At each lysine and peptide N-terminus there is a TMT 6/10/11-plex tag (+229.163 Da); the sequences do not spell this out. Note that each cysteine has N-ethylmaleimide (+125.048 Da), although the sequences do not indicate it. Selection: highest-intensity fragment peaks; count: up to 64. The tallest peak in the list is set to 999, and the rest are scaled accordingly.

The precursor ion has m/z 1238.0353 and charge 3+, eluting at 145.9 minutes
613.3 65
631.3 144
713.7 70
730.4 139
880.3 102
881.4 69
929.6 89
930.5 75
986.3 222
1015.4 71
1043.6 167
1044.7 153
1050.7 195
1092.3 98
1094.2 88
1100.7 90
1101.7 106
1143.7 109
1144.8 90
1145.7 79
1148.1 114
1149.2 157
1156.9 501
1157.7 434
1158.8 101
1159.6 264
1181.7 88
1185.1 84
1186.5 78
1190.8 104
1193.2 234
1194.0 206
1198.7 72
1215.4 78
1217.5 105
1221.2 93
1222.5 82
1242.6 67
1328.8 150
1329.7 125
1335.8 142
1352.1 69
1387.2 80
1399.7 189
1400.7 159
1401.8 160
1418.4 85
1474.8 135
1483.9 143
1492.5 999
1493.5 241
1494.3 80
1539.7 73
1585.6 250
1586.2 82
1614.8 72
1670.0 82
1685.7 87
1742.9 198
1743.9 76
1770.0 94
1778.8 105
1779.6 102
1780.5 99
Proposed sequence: NSISVPIASTSDKVLGATLAGCE[-18.0106]LALGMAK
Confidence: 35%
Measured neutral mass: 3711.084 Da
Peak labels: 613.3: b4-18, 631.3: b4, 730.4: b5, 929.6: b14^2+, 986.3: b15^2+, 1043.6: y8, 1100.7: b18^2+, 1181.7: b10-18, 1221.2: b21^2+, 1328.8: y10, 1329.7: y10 isotope, 1387.2: y23^2+, 1399.7: y11, 1400.7: y11 isotope, 1401.8: b12

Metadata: The biological material was derived from Mus musculus. Digestion was done with trypsin. The instrument in this experiment was LTQ Orbitrap Velos; ions were fragmented by CID. Fragment masses are of low resolution, good to about 0.5 m/z.